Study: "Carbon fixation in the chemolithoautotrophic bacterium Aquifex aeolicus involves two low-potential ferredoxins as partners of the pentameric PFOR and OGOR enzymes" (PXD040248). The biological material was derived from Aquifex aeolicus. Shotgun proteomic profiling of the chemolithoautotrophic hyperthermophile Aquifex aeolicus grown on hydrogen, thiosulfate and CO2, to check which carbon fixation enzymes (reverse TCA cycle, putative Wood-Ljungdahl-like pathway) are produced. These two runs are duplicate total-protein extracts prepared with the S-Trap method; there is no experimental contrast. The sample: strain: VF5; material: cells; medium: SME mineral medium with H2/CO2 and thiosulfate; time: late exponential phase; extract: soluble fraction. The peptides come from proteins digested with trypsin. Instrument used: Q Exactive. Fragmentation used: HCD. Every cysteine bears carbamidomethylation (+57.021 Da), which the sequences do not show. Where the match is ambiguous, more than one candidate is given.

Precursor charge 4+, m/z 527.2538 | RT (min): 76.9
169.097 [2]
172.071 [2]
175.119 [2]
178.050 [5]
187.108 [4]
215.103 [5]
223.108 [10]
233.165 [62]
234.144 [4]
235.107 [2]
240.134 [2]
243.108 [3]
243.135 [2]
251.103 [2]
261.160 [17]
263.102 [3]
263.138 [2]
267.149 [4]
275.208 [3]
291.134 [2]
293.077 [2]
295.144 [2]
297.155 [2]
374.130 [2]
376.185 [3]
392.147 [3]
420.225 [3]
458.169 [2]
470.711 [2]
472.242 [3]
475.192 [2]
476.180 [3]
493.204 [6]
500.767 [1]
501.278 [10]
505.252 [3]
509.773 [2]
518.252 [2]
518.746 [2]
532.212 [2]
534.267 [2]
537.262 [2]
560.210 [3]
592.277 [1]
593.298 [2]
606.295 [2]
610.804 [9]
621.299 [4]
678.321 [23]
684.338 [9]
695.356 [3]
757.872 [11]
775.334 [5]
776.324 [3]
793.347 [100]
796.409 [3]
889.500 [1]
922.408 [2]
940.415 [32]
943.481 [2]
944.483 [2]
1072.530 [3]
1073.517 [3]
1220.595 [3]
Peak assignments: [(223.108, "a2"), (243.108, "int. GNA"), (251.103, "b2"), (275.208, "y2"), (475.192, "b5-H2O"), (476.180, "b5-NH3"), (493.204, "b5"), (500.767, "y8-H2O^2"), (509.773, "y8^2"), (592.277, "b6"), (610.804, "y10^2"), (684.338, "y11^2"), (757.872, "y12^2"), (793.347, "b14-H2O^2"), (889.500, "y7"), (1220.595, "y10")]
Sequences that fit:
#1 SYGNAVFFSDEKEEVEKK	very likely, 90%
Mods: none
Formula: C94H140N22O33
Monoisotopic mass: 2104.9953 Da
Cleavages seen: 8 of 17
Protein match: Tryptophan--tRNA ligase (trpS, O67115)
Organism: Aquifex aeolicus
Order taken from the database: S1-Y2, G3-A5, S9-D10, K12-E16
Another precursor seems to contribute: LFDGSNWSK, charge 2, m/z 527.25; its peaks: y2 234.144, b2 261.160, b3 376.185, y3 420.225, y4 534.267, y5 621.299, y6 678.321, y8 940.415